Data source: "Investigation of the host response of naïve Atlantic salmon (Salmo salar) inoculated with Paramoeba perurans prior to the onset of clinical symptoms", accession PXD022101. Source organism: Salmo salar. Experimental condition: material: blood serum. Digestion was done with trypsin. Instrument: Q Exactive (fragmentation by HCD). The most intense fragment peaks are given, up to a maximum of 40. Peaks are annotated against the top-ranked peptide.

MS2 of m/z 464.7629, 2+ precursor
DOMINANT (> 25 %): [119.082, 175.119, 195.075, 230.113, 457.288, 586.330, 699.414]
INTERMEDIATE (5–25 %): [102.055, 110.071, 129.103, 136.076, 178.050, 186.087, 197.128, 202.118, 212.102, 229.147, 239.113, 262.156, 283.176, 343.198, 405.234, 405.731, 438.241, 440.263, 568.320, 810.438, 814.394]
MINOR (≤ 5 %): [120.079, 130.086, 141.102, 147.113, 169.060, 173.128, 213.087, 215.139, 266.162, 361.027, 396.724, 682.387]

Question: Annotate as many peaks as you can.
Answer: y1 (175.119) | y4 (457.288) | y4^2+ (229.147) | y5 (586.330) | y6 (699.414) | b2 (230.113) | b3 (343.198) | y4-NH3 (440.263) | y5-H2O (568.320) | y6-NH3 (682.387) | y7-H2O^2+ (405.234) | y7-NH3^2+ (405.731) | b2-H2O (212.102) | b2-NH3 (213.087) | a2 (202.118) | GKP internal (283.176) | Imm-E (102.055)

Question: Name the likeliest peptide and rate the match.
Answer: TQLEGKPR
Probability correct: 99%

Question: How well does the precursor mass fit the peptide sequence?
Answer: The m/z should be 464.7642 in theory, so the error is -2.7 ppm.

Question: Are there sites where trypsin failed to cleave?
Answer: Missed sites: 0.

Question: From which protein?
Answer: non-specific serine/threonine protein kinase (LOC106571171, A0A1S3M839), residues 1493 to 1500.